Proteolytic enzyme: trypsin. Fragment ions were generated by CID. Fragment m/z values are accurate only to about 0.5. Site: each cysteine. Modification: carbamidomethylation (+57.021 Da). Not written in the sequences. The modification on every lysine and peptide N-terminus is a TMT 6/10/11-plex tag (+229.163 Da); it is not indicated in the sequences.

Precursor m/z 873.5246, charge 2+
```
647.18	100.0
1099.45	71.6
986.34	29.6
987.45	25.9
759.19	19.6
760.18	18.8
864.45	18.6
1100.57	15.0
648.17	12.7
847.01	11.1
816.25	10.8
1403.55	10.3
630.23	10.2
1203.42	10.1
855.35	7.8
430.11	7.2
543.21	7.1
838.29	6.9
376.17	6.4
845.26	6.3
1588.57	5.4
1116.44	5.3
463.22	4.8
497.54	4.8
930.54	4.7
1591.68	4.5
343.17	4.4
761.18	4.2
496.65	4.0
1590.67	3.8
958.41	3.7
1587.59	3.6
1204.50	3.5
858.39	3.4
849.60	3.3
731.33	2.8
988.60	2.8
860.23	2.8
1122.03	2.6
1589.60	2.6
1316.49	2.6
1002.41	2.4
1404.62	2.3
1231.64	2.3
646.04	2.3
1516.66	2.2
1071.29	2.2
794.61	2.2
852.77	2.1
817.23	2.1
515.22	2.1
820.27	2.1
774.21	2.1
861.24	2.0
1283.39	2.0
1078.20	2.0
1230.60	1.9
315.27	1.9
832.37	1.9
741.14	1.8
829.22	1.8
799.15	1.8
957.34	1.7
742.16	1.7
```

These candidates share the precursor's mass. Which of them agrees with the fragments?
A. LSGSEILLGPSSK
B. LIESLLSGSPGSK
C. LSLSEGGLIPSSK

The answer is C. b and y ions matched: 13 for A, 7 for B and 19 for C.

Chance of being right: 99%
Fragment assignments:
343.17,b1
376.17,y1
430.11,b2
463.22,y2
515.22,a3
543.21,b3
630.23,b4
647.18,y4
648.17,y4 isotope
731.33,a5
759.19,b5
816.25,b6
817.23,b6 isotope
845.26,a7
864.45,prec-H2O²⁺
958.41,a8
986.34,b8
987.45,y8
988.60,y8 isotope
1099.45,b9
1100.57,b9 isotope
1116.44,y9
1203.42,y10
1204.50,y10 isotope
1316.49,y11
1403.55,y12
1404.62,y12 isotope